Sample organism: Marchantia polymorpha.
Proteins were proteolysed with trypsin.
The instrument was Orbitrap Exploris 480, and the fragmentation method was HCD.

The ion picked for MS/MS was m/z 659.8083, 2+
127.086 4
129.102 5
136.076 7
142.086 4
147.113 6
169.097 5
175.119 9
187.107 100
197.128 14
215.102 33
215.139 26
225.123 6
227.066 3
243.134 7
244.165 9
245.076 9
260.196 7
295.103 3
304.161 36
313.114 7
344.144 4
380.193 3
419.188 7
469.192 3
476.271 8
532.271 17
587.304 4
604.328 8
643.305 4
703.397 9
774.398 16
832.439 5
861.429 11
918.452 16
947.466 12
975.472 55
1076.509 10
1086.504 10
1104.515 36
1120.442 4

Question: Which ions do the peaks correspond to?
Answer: 175.119 y1 | 304.161 y2 | 419.188 y3 | 532.271 y4 | 774.398 y6 | 861.429 y7 | 918.452 y8 | 975.472 y9 | 1104.515 y10 | 215.102 b2 | 344.144 b3 | 643.305 y5-18 | 1086.504 y10-18 | 187.107 a2 | 215.139 internal-LE-28 | 225.123 internal-LE-18 | 227.066 internal-DE-18 | 243.134 internal-LE | 245.076 internal-DE

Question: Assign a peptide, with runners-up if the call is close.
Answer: DVEGGSLELDER - confident

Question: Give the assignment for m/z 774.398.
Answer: m/z 774.398 corresponds to y6, i.e. the last 6 residues (LELDER), charge 1+.

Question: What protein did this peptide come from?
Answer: Protease Do-like PDZ domain-containing protein (AXG93_2839s1370, A0A176VFF4), residues 109 to 120 (other genes whose proteins hold it: 1).

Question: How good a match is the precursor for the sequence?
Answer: Calculated m/z: 659.8097; error: -2.1 ppm.